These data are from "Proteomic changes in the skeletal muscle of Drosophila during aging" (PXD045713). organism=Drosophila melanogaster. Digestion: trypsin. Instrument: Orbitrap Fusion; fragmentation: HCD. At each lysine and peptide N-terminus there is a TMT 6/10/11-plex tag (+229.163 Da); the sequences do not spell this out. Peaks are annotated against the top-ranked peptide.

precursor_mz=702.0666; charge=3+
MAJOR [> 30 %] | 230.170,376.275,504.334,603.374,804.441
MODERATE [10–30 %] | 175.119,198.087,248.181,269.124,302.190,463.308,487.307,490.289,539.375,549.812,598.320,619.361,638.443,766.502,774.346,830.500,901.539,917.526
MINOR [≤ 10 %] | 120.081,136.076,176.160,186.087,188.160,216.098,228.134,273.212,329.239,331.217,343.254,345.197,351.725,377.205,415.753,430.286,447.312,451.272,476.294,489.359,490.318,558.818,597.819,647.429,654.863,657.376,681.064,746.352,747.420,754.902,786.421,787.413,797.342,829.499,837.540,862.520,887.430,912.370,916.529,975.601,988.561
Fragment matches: 186.087 [int. AN], 198.087 [int. NT-H2O], 216.098 [int. NT], 228.134 [int. VQ], 230.170 [intact tag], 376.275 [y1], 377.205 [b1], 487.307 [y2-NH3], 490.289 [b2], 504.334 [y2], 539.375 [b3-CH4SO], 603.374 [b3], 619.361 [y3], 638.443 [b4-CH4SO], 747.420 [y4], 766.502 [b5-CH4SO], 787.413 [y5-NH3], 804.441 [y5], 830.500 [b5], 837.540 [b6-CH4SO], 901.539 [b6], 917.526 [y6], 988.561 [y7]
Peptide matches:
1. M[Oxidation]ILVQANTAIGQDQK, probability 99%
Matched intensity: 61% | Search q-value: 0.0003 | Neutral mass: 2103.178 Da | Order not fixed by the main ion series: V4-Q5, N7-T8
Probable second peptide in the scan: TVISQALSK (2+, m/z 702.95): 430.286 [b2], 463.308 [y2], 647.429 [y4], 829.499 [b6], 862.520 [y6], 975.601 [y7]